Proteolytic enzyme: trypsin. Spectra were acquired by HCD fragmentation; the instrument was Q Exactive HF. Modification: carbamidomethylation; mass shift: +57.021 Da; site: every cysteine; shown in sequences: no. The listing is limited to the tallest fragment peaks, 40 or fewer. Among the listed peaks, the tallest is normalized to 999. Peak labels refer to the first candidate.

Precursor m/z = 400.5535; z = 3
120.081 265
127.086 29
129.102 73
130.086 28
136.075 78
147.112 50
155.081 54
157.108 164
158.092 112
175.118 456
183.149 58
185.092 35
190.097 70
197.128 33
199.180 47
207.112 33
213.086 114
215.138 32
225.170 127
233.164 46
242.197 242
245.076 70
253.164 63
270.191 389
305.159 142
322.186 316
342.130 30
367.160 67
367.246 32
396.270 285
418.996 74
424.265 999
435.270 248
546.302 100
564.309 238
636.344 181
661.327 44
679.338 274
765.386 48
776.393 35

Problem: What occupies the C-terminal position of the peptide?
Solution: R, that is, arginine.

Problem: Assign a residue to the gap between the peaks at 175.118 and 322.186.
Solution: The difference is 147.068, which corresponds to phenylalanine (F), residue mass 147.068.

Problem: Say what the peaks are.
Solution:
y1 +R	175.118
y2 +F	322.186
y3 +L	435.270
y4 +E	564.309
y5 +D	679.338
y6 +P	776.393
b2 +RL	270.191
b3 +P	367.246
b4 +G	424.265
b6 +PD	636.344
b7 +E	765.386
y1-18	157.108
y1-17	158.092
y2-17	305.159
y4-18	546.302
y5-18	661.327
b2-17	253.164
b2-17^2	127.086
a2	242.197
a4	396.270
internal PG	155.081
internal PD-28	185.092
internal PD	213.086
internal DE	245.076
internal PDE	342.130
internal PGPD	367.160
Imm-F	120.081

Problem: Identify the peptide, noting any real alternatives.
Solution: RLPGPDELFR
Estimated probability: 0.99

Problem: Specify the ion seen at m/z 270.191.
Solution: m/z 270.191 represents b2, namely the first 2 residues (RL), charge 1+.

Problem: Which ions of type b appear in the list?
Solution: b2, b3, b4, b6 and b7.

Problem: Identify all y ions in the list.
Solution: y1, y2, y3, y4, y5 and y6.

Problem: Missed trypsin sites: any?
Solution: Yes: after R1 (1 in all).